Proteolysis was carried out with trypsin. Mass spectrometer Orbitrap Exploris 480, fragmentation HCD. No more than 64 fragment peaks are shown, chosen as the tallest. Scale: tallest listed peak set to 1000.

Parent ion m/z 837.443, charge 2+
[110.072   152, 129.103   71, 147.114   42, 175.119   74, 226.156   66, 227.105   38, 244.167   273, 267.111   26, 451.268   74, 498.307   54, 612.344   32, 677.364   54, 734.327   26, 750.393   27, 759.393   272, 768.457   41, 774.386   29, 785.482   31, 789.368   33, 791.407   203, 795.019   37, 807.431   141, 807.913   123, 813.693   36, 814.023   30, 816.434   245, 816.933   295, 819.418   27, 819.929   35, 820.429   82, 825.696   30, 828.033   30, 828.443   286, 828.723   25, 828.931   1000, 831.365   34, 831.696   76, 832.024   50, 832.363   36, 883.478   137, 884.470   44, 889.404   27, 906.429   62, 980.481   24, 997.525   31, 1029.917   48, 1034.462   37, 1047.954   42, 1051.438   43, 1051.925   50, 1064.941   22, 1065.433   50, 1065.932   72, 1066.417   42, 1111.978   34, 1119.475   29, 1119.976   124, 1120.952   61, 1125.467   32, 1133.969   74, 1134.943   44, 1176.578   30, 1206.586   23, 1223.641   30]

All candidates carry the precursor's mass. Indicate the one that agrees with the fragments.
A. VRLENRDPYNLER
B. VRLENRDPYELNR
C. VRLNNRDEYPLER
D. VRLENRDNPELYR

D: VRLENRDNPELYR. The number of matched b and y ions is 9 for A, 9 for B, 4 for C and 12 for D.

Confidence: 99%
Fragment ions: {"175.119": "y1", "451.268": "y3", "677.364": "y5", "791.407": "y6", "906.429": "y7", "1176.578": "y9", "498.307": "b4", "612.344": "b5", "768.457": "b6", "883.478": "b7", "997.525": "b8", "750.393": "b12(2+)", "774.386": "y6-NH3", "889.404": "y7-NH3", "1206.586": "b10-NH3", "828.443": "p-H2O(2+)", "828.931": "p-NH3(2+)", "227.105": "int(PE)"}